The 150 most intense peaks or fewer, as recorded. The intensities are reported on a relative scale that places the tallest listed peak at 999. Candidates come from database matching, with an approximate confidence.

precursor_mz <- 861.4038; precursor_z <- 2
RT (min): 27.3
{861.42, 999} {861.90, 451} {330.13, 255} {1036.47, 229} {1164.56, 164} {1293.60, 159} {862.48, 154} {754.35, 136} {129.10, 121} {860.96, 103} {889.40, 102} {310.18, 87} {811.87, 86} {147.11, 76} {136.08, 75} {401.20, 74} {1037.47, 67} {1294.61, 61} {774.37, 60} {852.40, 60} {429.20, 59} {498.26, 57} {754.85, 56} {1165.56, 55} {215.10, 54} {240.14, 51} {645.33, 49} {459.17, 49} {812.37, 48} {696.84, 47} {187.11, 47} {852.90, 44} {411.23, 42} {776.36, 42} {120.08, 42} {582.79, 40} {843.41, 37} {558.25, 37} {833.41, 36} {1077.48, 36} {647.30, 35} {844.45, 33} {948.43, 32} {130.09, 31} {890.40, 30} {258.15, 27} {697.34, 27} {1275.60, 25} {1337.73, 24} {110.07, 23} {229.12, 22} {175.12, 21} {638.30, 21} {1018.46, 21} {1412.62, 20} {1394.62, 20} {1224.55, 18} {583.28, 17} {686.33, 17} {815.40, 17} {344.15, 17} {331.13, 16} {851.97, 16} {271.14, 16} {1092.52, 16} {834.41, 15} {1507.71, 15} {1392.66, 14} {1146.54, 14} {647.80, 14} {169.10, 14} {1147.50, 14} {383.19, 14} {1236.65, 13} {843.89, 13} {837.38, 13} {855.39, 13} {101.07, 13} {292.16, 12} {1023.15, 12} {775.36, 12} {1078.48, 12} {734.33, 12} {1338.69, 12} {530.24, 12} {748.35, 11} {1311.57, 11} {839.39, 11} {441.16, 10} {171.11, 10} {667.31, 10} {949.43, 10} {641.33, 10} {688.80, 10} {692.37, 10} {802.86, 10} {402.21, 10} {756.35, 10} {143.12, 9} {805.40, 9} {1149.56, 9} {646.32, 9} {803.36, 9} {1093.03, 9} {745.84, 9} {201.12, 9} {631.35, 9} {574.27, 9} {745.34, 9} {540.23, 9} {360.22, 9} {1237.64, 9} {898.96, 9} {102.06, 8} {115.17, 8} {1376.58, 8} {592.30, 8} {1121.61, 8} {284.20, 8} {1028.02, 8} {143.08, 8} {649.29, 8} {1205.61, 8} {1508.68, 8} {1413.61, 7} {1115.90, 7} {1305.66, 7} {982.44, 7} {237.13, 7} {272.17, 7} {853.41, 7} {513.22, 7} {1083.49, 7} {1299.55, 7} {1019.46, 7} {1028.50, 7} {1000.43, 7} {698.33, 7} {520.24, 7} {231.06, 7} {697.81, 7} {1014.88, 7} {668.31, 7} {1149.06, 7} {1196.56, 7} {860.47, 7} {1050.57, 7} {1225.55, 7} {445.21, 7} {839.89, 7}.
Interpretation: VDDVEKFDEFSTYK (99%)
Chemical formula: C78H112N16O28
Calculated monoisotopic mass: 1720.7832 Da
Share of listed intensity explained: 57%
Protein's organism: Methanococcus maripaludis
Fragment ions: 330.13 b3, 1036.47 y8, 1164.56 y9, 1293.60 y10, 754.35 y12++, 129.10 y1-H2O, 889.40 y7, 310.18 y2, 811.87 y13++, 147.11 y1, 136.08 immonium Y, 401.20 a4, 1037.47 y8 iso1, 1294.61 y10 iso1, 774.37 y6, 852.40 prec-H2O++, 429.20 b4, 498.26 y4, 754.85 y12++ iso1, 1165.56 y9 iso1, 215.10 b2, 240.14 int(EK-H2O), 645.33 y5, 459.17 int(DDVE), 812.37 y13++ iso1, 696.84 y11++, 187.11 a2, 852.90 prec-H2O++ iso1, 411.23 y3, 120.08 immonium F, 582.79 y9++, 558.25 b5, 833.41 b7, 1077.48 b9, 647.30 y10++, 948.43 b8, 130.09 y1-NH3, 890.40 y7 iso1, 258.15 int(EK), 697.34 y11++ iso1, 1275.60 y10-H2O, 229.12 int(VE), 638.30 y10-H2O++, 1018.46 y8-H2O, 1412.62 b12, 1394.62 b12-H2O, 1224.55 b10, 583.28 y9++ iso1, 686.33 b6, 815.40 b7-H2O, 344.15 int(DVE), 331.13 b3 iso1, 834.41 b7 iso1, 1507.71 y12, 292.16 y2-H2O, 1078.48 b9 iso1, 530.24 b9-H2O++, 1311.57 b11, 949.43 b8 iso1, 802.86 y13-H2O++, 402.21 a4 iso1, 756.35 y6-H2O, 803.36 y13-H2O++ iso1, 745.84 y12-NH3++, 201.12 int(VE-CO), 574.27 y9-NH3++, 745.34 y12-H2O++, 540.23 b5-H2O, 102.06 immonium E, 1019.46 y8-H2O iso1, 231.06 int(DD), 697.81 b12-H2O++, 1196.56 a10, 1225.55 b10 iso1, 445.21 y7++

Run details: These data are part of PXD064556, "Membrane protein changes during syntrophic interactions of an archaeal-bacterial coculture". Organisms in this study: Nitratidesulfovibrio vulgaris str. Hildenborough and Methanococcus maripaludis S2. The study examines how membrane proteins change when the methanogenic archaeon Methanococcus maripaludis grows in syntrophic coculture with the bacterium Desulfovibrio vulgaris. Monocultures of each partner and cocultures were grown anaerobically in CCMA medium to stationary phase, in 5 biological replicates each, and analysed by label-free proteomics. Conditions of this sample: material: whole cells; medium: CCMA medium, anaerobic, 37 °C; time: stationary phase. Digest: trypsin. The instrument in this experiment was Orbitrap Exploris 480; ions were fragmented by HCD.